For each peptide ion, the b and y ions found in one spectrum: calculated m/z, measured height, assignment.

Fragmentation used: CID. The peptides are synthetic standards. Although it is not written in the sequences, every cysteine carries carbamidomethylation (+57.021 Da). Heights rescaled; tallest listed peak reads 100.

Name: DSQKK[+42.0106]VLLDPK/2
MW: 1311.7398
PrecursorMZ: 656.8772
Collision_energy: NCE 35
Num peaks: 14
244.166 47 y2
359.193 4 y3
472.277 3 y4
555.848 2 y9^2
585.361 5 y5
599.364 14 y10^2
629.325 3 b5
684.429 5 y6
728.394 6 b6
841.478 5 b7
854.535 8 y7
954.562 17 b8
982.630 3 y8
1069.589 100 b9

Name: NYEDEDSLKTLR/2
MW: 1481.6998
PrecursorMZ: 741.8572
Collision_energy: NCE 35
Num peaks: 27
278.114 20 b2
288.203 18 y2
359.235 2 y6^2
389.251 100 y3
407.156 26 b3
416.748 4 y7^2
481.269 1 y8^2
517.346 21 y4
522.183 12 b4
538.783 2 y9^2
547.735 1 b9^2
598.259 10 b10^2
603.304 5 y10^2
630.430 3 y5
651.226 31 b5
654.801 3 b11^2
684.836 16 y11^2
717.462 5 y6
766.253 6 b6
832.489 5 y7
853.285 2 b7
966.369 2 b8
1076.558 7 y9
1094.464 28 b9
1195.511 16 b10
1205.601 1 y10
1308.595 22 b11

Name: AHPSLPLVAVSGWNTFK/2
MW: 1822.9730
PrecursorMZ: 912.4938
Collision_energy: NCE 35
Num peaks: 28
393.188 2 b4
395.229 2 y3
506.272 11 b5
509.272 3 y4
659.861 7 y12^2
695.351 2 y5
716.409 7 b7
752.373 12 y6
759.919 5 y14^2
808.446 100 y15^2
815.477 11 b8
839.405 21 y7
876.975 4 y16^2
886.515 7 b9
938.473 12 y8
985.583 10 b10
1009.510 26 y9
1072.615 4 b11
1108.579 8 y10
1221.663 3 y11
1315.716 2 b13
1318.715 96 y12
1429.759 1 b14
1431.799 5 y13
1518.832 4 y14
1530.806 1 b15
1615.884 76 y15
1677.875 1 b16

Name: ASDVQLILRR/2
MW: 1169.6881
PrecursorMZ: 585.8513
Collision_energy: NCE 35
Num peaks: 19
175.119 10 y1
274.103 9 b3
331.220 3 y2
335.740 2 y5^2
373.172 3 b4
399.769 4 y6^2
444.304 5 y3
449.303 100 y7^2
501.230 5 b5
506.817 14 y8^2
550.333 9 y9^2
557.388 15 y4
614.314 6 b6
670.472 6 y5
727.398 4 b7
798.531 3 y6
840.483 3 b8
897.599 1 y7
996.584 17 b9

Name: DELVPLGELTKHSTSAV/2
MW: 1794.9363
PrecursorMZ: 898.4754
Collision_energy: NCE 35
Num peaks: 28
358.161 30 b3
457.229 12 b4
464.235 1 y5
565.296 2 y11^2
601.294 6 y6
667.366 1 b6
670.364 100 y13^2
710.378 2 b13^2
719.899 12 y14^2
724.388 2 b7
729.389 5 y7
760.901 2 b14^2
776.441 8 y15^2
804.417 3 b15^2
830.437 14 y8
839.936 21 b16^2
840.962 23 y16^2
853.430 3 b8
943.521 7 y9
966.514 2 b9
1067.562 2 b10
1072.563 3 y10
1129.585 12 y11
1195.657 2 b11
1242.669 3 y12
1339.722 96 y13
1419.748 2 b13
1438.790 2 y14

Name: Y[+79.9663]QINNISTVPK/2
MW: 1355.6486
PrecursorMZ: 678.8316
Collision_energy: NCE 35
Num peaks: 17
244.166 74 y2
343.234 14 y3
372.096 45 b2
444.282 13 y4
485.180 27 b3
531.314 75 y5
599.223 9 b4
644.398 21 y6
713.265 13 b5
758.441 24 y7
826.349 52 b6
872.484 78 y8
913.382 7 b7
985.568 58 y9
1014.429 13 b8
1113.498 100 b9
1210.550 2 b10

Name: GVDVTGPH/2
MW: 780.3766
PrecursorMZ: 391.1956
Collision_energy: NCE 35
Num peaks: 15
156.077 2 y1
157.097 23 b2
253.130 3 y2
255.637 2 y5^2
272.124 14 b3
310.151 42 y3
313.151 5 y6^2
362.685 3 y7^2
371.193 35 b4
411.199 53 y4
472.240 37 b5
510.267 17 y5
529.262 2 b6
625.294 100 y6
626.314 24 b7

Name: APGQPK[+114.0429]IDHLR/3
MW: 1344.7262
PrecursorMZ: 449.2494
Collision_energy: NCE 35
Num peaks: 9
169.097 6 b2
213.135 3 y3^2
354.177 14 b4
496.785 100 y7^2
540.289 6 y4
560.815 3 y8^2
589.325 71 y9^2
637.852 34 y10^2
653.373 3 y5

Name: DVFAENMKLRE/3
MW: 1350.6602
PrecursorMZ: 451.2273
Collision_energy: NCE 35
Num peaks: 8
215.103 41 b2
304.162 14 y2
362.171 7 b3
417.246 2 y3
433.208 9 b4
460.237 11 y7^2
495.755 77 y8^2
569.290 100 y9^2

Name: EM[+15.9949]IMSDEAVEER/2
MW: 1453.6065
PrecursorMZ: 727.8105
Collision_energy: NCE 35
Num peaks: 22
277.085 5 b2
304.162 16 y2
390.169 9 b3
433.204 83 y3
467.709 1 y8^2
521.210 6 b4
532.273 40 y4
533.229 5 y9^2
589.772 23 y10^2
603.310 31 y5
608.242 2 b5
663.289 9 y11^2
732.352 3 y6
847.379 35 y7
852.311 4 b7
923.349 7 b8
934.411 100 y8
1022.417 13 b9
1065.452 51 y9
1151.459 4 b10
1178.536 27 y10
1280.502 4 b11

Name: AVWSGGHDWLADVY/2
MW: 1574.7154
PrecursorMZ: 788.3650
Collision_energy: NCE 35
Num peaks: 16
281.150 2 y2
396.177 2 y3
467.214 2 y4
555.262 5 b10^2
580.298 1 y5
590.780 3 b11^2
648.294 81 b12^2
695.326 1 b7
697.828 100 b13^2
703.312 4 y12^2
752.846 1 y13^2
766.377 3 y6
996.432 4 b9
1109.516 8 b10
1180.553 12 b11
1295.580 14 b12

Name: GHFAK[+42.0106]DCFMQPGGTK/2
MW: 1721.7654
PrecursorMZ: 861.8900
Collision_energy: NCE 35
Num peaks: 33
305.182 3 y3
342.156 13 b3
362.203 6 y4
413.193 9 b4
459.256 83 y5
513.231 1 y9^2
568.736 2 b9^2
570.744 4 y10^2
583.299 23 b5
587.315 9 y6
632.766 1 b10^2
655.797 6 y11^2
681.292 2 b11^2
691.316 6 y12^2
698.326 24 b6
709.803 1 b12^2
718.355 15 y7
738.313 5 b13^2
764.850 17 y13^2
788.837 7 b14^2
833.379 14 y14^2
1005.425 15 b8
1025.454 34 y9
1136.465 31 b9
1140.481 43 y10
1264.524 100 b10
1310.587 18 y11
1361.577 3 b11
1381.624 32 y12
1418.598 3 b12
1475.620 2 b13
1528.692 31 y13
1576.667 4 b14

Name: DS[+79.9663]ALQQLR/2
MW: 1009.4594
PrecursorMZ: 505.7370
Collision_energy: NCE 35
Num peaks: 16
175.119 26 y1
272.664 4 y4^2
283.033 5 b2
288.203 34 y2
329.206 5 y5^2
354.070 14 b3
364.724 6 y6^2
416.262 62 y3
448.223 83 y7^2
467.154 46 b4
544.320 100 y4
595.212 16 b5
657.404 28 y5
723.271 8 b6
728.441 9 y6
836.355 12 b7